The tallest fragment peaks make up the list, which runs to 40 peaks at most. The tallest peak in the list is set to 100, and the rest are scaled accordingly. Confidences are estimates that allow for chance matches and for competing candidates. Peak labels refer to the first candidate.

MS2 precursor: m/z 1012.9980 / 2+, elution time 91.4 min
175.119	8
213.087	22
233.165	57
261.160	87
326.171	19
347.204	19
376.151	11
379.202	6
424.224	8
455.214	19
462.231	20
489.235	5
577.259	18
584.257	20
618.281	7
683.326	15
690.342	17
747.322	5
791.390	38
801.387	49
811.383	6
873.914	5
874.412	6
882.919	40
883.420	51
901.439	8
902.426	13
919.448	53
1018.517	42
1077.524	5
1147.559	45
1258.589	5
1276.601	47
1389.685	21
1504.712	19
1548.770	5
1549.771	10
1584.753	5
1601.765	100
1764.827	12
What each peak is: {"y1": 175.119, "y3": 347.204, "y4": 462.231, "y5": 577.259, "y6": 690.342, "y7": 791.390, "y8": 919.448, "y9": 1018.517, "y10": 1147.559, "y11": 1276.601, "y12": 1389.685, "y13": 1504.712, "y14": 1601.765, "y14^2": 801.387, "y15": 1764.827, "y15^2": 882.919, "b2": 261.160, "b3": 424.224, "y8-18": 901.439, "y8-17": 902.426, "y11-18": 1258.589, "y14-17": 1584.753, "y15-18^2": 873.914, "y15-17^2": 874.412, "a2": 233.165, "PD internal": 213.087, "PDL internal": 326.171, "YPD internal": 376.151, "PDLE internal": 455.214, "YPDL internal": 489.235, "PDLEE internal": 584.257, "PDLEEV internal": 683.326, "y15^2 13C": 883.420}
Plausible peptides:
1. IFYPDLEEVQTLDDTAR (0.99)
Modified residues: none | Elemental formula: C90H137N21O32 | Mass error: +3.7 ppm | Backbone bonds with an ion: 14 of 16 | Protein: Deoxyuridine 5'-triphosphate nucleotidohydrolase (Dut, A0A8C2LUG0) | Species: Cricetulus griseus | Precursor neutral mass: 2023.981 Da | Stretches of unproven order: I1-F2, T15-A16

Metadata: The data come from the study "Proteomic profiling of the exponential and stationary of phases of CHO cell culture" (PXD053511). The origin of the sample is Cricetulus griseus. The sample: strain: CHO-K1GS (non-antibody producing); material: cell pellet; medium: CD FortiCHO with 4 mM L-glutamine; treatment: cycloheximide before harvest; dose: 100 µg/ml for 5 min; time: 96 h (exponential phase). Digestion protease: trypsin. Setup: Orbitrap Eclipse, HCD.